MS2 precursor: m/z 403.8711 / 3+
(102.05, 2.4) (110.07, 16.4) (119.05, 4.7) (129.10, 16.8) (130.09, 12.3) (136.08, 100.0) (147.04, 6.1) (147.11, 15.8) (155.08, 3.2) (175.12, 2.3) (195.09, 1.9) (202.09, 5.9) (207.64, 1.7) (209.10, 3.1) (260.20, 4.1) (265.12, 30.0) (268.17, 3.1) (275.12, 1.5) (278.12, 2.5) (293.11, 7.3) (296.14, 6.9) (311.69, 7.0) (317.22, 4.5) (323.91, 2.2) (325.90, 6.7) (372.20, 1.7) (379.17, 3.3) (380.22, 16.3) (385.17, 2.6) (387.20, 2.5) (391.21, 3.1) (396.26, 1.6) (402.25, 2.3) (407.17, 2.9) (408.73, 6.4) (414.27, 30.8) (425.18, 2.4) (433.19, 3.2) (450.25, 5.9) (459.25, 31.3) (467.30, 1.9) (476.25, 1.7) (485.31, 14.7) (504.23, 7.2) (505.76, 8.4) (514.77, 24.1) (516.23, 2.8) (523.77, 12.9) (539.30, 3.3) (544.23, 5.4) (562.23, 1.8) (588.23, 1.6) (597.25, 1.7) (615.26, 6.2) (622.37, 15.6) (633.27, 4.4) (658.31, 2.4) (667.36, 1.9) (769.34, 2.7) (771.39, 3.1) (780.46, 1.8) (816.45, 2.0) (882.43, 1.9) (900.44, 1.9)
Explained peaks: Imm-E 102.05, Imm-H 110.07, y1-H2O 129.10, y1-NH3 130.09, Imm-Y 136.08, y1 147.11, internal PG 155.08, internal GH 195.09, y4²⁺ 207.64, internal HA 209.10, y2 260.20, a2 265.12, internal PGL 268.17, internal HH 275.12, internal TGH-H2O 278.12, b2 293.11, internal TGH 296.14, y6²⁺ 311.69, y3 317.22, y7²⁺ 380.22, y4-H2O 396.26, y8²⁺ 408.73, y4 414.27, internal ETGH 425.18, internal TGHH 433.19, y9-H2O²⁺ 450.25, y9²⁺ 459.25, y5 485.31, y10-H2O²⁺ 514.77, y10²⁺ 523.77, y6 622.37, y8 816.45
Best hit: YETGHHAPGLK [0.99]
PTMs: none
Mass error: -1.9 ppm
Cleavages seen: 10 of 10
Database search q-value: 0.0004
Residues the ladder does not order: none

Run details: The sample: run type: standard; material: synthetic tryptic peptide pool. Acquired on Orbitrap Fusion ETD with HCD. Sample: chemically synthesised peptides.